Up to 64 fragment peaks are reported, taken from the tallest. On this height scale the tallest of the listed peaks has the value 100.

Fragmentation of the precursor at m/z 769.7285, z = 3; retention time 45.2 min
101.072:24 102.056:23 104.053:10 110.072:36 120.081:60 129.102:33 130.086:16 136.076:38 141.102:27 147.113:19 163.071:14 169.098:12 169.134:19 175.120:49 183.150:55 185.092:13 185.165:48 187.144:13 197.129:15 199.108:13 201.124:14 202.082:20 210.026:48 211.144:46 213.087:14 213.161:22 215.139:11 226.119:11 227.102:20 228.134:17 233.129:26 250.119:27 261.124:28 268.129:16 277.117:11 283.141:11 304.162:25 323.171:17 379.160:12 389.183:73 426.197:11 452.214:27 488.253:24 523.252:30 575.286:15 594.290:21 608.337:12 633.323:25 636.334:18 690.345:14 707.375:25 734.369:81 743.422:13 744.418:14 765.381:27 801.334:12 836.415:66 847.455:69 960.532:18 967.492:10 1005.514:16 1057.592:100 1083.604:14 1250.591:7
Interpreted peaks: 101.072 = immonium Q, 102.056 = immonium E, 141.102 = a2, 169.098 = b2, 175.120 = y1, 304.162 = y2, 323.171 = int PPQ, 426.197 = int PQEA, 452.214 = int PPQE, 523.252 = b5, 594.290 = b6, 633.323 = y5, 636.334 = int PPQEAL, 690.345 = b7-17, 707.375 = b7, 734.369 = y6, 836.415 = b8, 847.455 = y7, 960.532 = y8, 1057.592 = y9, 1250.591 = b12
Potential peptides: {"APPQEALEPSTEPLLTTVEER": "confident"}
PTMs: none
Precursor mass error: -0.2 ppm
Share of listed intensity explained: 41%
Protein: Spermatogenesis-associated protein 32 (SPATA32, Q96LK8)
Organism: Homo sapiens
Observed mass: 2306.164 Da

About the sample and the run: The specimen is from Homo sapiens. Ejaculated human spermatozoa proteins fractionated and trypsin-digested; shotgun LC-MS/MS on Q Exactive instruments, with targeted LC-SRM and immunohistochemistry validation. Recorded for this sample: material: ejaculated spermatozoa. Cleavage enzyme: trypsin. Fragmented using HCD.